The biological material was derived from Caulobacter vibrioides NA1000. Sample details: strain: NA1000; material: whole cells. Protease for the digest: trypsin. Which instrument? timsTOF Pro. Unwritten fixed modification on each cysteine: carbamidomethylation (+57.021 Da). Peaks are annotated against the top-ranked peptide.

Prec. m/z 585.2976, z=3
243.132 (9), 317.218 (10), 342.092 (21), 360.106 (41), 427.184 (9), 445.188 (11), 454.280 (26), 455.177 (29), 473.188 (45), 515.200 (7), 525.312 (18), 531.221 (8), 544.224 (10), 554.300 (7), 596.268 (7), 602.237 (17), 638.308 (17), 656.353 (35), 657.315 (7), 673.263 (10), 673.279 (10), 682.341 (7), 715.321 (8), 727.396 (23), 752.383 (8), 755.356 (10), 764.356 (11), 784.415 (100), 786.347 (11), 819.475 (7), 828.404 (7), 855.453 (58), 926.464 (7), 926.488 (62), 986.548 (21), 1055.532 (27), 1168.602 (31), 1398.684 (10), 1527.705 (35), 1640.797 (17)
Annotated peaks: 317.218 [y3 +GLK] | 454.280 [y4 +H] | 525.312 [y5 +A] | 656.353 [y6 +M] | 727.396 [y7 +A] | 784.415 [y8 +G] | 855.453 [y9 +A] | 926.488 [y10 +A] | 1055.532 [y11 +E] | 1168.602 [y12 +L] | 1398.684 [y14 +DD] | 1527.705 [y15 +E] | 764.356 [y15++] | 1640.797 [y16 +I] | 828.404 [b7] | 755.356 [y15-H2O++] | 243.132 [internal IE] | 342.092 [internal EDD-H2O] | 360.106 [internal EDD] | 473.188 [internal IEDD]
Top hit: IIEDDLEAAGAMAHGLK
Est. probability: 0.99
Other contenders: n/a
Explained intensity: 73%
Bonds covered: 13 of 16
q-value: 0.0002
Peptide ends: one end was not made by the enzyme